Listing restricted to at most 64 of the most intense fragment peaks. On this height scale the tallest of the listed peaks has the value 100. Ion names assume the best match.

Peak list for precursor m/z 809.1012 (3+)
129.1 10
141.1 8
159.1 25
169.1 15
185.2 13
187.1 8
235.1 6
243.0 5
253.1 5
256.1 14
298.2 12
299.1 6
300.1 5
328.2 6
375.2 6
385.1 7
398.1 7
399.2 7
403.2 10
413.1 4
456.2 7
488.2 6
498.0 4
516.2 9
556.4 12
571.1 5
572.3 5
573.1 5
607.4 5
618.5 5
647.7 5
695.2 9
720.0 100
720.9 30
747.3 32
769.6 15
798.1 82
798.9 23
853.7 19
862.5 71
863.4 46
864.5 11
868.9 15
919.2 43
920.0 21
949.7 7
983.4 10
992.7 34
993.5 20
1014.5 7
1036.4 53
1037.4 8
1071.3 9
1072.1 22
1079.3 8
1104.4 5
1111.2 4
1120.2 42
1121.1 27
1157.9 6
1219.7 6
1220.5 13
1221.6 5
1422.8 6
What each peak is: 556.4 [y9++] | 720.0 [y12++ +PTE] | 769.6 [y13++ +V] | 798.1 [y14++ +G] | 862.5 [y15++ +E] | 919.2 [y16++ +L] | 992.7 [y17++ +F] | 1036.4 [y18++ +S] | 1120.2 [y20++ +PA] | 747.3 [y20+++] | 187.1 [b2 +SV] | 853.7 [y15-H2O++] | 1111.2 [y20-H2O++] | 169.1 [b2-H2O] | 159.1 [a2] | 256.1 [a3] | 983.4 [y8 or y17-H2O++]
Proposed sequence: SVPASFLEGVPTEQPYVPRVPR
Match probability: 0.99
Monoisotopic mass: 2424.2801 Da; Precursor mass error: +0.7 ppm; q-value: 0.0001; Source protein: TRAF-type zinc finger domain-containing protein 1 (trafd1.L, A0A1L8I1A6); Position in protein: 511-532; Protein's organism: Xenopus laevis; Neutral mass: 2424.282 Da; Order not shown by the fragments: S1-V2, P3-A4, P11-E13, Q14-R22

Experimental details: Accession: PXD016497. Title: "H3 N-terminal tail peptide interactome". The sample comes from Xenopus laevis. Sample details: material: egg extract; extract: biotinylated H3.3 N-terminal tail peptide pull-down, streptavidin beads. The digestion used trypsin. The instrument was Orbitrap Fusion, and the fragmentation method was HCD. The fragment scans are low resolution (about ±0.5 m/z).